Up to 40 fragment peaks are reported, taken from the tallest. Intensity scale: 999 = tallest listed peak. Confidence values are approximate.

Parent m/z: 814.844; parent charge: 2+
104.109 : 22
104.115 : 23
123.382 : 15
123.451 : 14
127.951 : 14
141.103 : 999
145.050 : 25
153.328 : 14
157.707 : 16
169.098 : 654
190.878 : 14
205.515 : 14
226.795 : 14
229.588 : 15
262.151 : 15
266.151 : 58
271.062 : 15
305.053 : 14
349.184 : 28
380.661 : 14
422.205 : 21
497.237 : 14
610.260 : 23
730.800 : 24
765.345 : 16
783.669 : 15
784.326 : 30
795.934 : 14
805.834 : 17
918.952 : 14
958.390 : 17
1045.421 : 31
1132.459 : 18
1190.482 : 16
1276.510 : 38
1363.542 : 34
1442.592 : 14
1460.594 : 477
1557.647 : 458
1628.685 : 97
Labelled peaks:
262.151	y_2 +SR
349.184	y_3 +S
610.260	y_5 +SC[+71.0371]
784.326	y_7 +SS
958.390	y_9 +SS
1045.421	y_10 +S
1132.459	y_11 +S
1276.510	y_13 +SG
1363.542	y_14 +S
1460.594	y_15 +P
730.800	y_15^2
1557.647	y_16 +P
169.098	b_2 +AP
266.151	b_3 +P
497.237	b_6 +SSG
1442.592	y_15-H2O
422.205	b_5-H2O
141.103	a_2
805.834	precursor-H2O^2
1628.685	precursor
Top candidate: APPSSGSSSSSSSC[+71.0371]SSR
How sure: 75%
Runners-up: other (prob. 25%)
Neutral mass: 1627.673 Da

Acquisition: This one is from Mus musculus. Peptides were produced with trypsin as the protease. These spectra were measured on Q Exactive HF. Processing: isotope clusters collapsed and converted to charge 1; other peaks left as measured.